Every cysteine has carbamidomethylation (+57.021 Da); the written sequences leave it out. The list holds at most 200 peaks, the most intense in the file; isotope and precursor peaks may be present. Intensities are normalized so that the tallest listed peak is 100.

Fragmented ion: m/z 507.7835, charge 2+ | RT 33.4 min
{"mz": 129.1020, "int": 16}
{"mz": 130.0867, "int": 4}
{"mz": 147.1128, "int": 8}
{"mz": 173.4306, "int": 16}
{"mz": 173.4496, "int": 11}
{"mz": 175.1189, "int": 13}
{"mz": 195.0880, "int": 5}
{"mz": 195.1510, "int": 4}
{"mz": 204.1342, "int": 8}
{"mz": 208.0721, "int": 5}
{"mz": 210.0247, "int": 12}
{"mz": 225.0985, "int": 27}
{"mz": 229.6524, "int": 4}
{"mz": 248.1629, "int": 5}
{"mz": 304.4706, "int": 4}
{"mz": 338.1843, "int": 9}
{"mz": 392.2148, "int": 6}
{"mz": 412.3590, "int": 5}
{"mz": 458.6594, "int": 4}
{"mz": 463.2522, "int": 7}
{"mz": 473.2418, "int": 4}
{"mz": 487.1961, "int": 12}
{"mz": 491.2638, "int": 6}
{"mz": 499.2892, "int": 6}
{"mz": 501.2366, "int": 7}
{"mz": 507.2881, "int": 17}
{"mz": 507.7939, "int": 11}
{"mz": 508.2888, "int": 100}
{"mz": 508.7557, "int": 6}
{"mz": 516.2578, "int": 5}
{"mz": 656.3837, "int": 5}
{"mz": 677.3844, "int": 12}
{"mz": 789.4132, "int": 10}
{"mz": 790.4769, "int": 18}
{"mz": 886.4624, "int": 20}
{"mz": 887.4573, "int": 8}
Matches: {"SHLTIASTGK": 0.99}
Mods: none
Calculated mass: 1013.5506 Da
Precursor error: +1.9 ppm
Share of listed intensity explained: 28%
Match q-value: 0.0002
From protein: Golgi associated RAB2 interactor family member 4 (Garin4, B7XG49)
Observed mass: 1013.552 Da
Order not fixed by the main ion series: S1-H2, T4-I5, S7-T8
Peak labels: 129.1020 is y1-H2O | 130.0867 is y1-NH3 | 147.1128 is y1 | 204.1342 is y2 | 225.0985 is b2 | 338.1843 is b3 | 392.2148 is y4 | 463.2522 is y5 | 677.3844 is y7 | 790.4769 is y8

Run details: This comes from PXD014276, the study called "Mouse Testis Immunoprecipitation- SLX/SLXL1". Organism of origin: Mus musculus. The sample: material: testis lysate; treatment: SLX/SLXL1 antibody immunoprecipitation. Protease used: trypsin. The data were collected using HCD fragmentation.